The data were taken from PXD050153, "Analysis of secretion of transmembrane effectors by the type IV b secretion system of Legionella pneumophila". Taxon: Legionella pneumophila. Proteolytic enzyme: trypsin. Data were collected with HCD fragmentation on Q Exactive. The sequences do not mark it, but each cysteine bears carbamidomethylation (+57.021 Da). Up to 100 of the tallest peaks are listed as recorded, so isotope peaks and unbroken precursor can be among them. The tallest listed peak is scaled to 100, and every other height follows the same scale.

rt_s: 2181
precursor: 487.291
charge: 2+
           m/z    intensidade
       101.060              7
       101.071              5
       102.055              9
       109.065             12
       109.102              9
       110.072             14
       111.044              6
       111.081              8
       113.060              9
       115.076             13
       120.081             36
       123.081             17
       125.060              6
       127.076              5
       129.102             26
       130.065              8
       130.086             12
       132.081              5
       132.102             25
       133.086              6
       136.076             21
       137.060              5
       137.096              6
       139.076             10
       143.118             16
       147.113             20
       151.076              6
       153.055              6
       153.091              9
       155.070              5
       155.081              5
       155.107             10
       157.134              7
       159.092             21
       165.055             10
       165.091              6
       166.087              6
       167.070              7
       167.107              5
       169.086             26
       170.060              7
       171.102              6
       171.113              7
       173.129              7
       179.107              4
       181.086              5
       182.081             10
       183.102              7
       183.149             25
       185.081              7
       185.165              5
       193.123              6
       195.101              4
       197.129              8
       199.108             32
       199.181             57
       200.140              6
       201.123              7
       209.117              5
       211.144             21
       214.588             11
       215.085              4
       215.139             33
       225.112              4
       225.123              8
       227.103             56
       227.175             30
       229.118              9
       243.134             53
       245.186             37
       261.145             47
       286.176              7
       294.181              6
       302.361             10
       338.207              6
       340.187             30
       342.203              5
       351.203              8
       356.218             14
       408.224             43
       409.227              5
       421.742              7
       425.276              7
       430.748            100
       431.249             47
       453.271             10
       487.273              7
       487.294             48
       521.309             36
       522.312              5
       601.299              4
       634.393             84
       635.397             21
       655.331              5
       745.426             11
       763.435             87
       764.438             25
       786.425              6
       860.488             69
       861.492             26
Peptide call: LPQ[Deamidated]LIGGFK, 99%
PTMs: deamidation on Q3
Molecular formula: C47H76N10O12
Explained intensity: 45%
Cleavages seen: 8 of 8
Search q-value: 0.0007
Residues whose order the peaks leave open: none
Explained peaks: 430.748 = y8++; 763.435 = y7+; 634.393 = y6+; 860.488 = y8+; 431.249 = y8++ isotope; 408.224 = y4+; 521.309 = y5+; 120.081 = Imm-F; 340.187 = b3+; 129.102 = y1-H2O+; 861.492 = y8+ isotope; 764.438 = y7+ isotope; 183.149 = a2+; 211.144 = b2+; 635.397 = y6+ isotope; 147.113 = y1+; 356.218 = int Q[Deamidated]LI; 130.086 = y1-NH3+; 453.271 = b4+; 351.203 = y3+; 425.276 = a4+; 294.181 = y2+; 522.312 = y5+ isotope; 409.227 = y4+ isotope